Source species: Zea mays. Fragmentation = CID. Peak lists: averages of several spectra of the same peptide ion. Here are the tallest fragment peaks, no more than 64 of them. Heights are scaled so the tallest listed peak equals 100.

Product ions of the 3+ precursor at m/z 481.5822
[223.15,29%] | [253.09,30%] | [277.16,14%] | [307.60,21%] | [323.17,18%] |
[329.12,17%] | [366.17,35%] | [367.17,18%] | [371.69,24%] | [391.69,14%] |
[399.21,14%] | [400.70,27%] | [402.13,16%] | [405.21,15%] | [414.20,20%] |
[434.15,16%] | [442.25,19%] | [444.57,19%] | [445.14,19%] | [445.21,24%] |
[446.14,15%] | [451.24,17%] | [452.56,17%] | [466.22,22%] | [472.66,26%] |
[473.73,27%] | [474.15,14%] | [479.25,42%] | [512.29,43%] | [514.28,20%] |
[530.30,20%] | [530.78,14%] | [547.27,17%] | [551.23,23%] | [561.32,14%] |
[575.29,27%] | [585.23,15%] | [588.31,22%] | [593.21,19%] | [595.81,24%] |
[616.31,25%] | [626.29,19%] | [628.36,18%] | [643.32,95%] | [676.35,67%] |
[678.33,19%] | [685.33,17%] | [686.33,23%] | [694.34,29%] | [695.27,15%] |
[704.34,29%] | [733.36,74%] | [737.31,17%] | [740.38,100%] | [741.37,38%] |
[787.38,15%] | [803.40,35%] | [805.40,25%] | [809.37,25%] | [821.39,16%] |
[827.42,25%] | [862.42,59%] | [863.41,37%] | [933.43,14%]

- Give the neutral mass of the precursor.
  A neutral mass of 1441.725 Da follows from (m/z − 1.00728) × 3.

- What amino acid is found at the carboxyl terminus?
  Arginine, symbol R.

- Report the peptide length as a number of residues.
  Peptide length = 12 residues.

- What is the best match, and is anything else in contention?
  DHIIHSPMIHSR, secure

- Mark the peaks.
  [(253.09, "b2"), (366.17, "b3"), (367.17, "b3 13C"), (391.69, "b7-H2O++"), (399.21, "y3"), (400.70, "b7++"), (405.21, "y7-H2O++"), (414.20, "y7++"), (466.22, "b8++"), (473.73, "y8-H2O++"), (479.25, "b4"), (512.29, "y4"), (530.78, "y9-NH3++"), (588.31, "a5"), (595.81, "y10++"), (616.31, "b5"), (626.29, "y5-NH3"), (643.32, "y5"), (685.33, "b6-H2O"), (740.38, "y6"), (809.37, "y7-H2O"), (827.42, "y7")]

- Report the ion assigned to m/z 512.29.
  The peak at m/z 512.29 comes from y4, that is, the last 4 residues (IHSR), charge 1+.

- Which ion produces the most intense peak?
  The peak at m/z 740.38 is the ion y6, which here means the last 6 residues (PMIHSR), charge 1+.

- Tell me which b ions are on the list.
  b2, b3, b4, b5, b7 and b8.

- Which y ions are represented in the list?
  y3, y4, y5, y6, y7 and y10.